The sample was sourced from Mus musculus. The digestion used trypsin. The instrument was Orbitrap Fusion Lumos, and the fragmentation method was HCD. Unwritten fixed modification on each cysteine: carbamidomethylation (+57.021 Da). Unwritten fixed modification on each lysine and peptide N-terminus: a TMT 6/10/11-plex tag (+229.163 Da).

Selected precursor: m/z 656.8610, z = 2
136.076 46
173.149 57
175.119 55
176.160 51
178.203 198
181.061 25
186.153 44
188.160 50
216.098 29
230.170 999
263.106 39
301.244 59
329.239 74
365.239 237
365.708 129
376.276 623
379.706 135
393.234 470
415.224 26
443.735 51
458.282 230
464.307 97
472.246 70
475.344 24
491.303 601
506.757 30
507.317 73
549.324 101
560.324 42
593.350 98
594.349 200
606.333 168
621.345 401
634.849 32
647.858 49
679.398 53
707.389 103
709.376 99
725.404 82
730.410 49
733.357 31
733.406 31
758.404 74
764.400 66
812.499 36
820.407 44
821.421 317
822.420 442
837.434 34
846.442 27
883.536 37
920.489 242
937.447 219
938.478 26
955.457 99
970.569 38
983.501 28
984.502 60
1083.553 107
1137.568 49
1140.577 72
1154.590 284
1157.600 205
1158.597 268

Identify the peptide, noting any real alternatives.
* YVGGTN(+0.98)DK (confidence 99%)

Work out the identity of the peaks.
230.170 tag ion, 376.276 y1+, 491.303 y2+, 393.234 b1+, 822.420 b6+, 821.421 y6+, 920.489 y7+, 365.239 a1+, 937.447 b7+, 707.389 b5+, 549.324 b3+, 464.307 a2+, 764.400 y5+, 679.398 a5+, 647.858 p-H2O++, 136.076 immonium Y, 216.098 internal-GGT

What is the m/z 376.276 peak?
m/z 376.276 = y1+; the last residue (K), charge 1+.

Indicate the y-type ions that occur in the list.
y1, y2, y5, y6 and y7.

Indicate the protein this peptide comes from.
Heme-binding protein 1 (Hebp1, Q9R257), residues 65 to 72.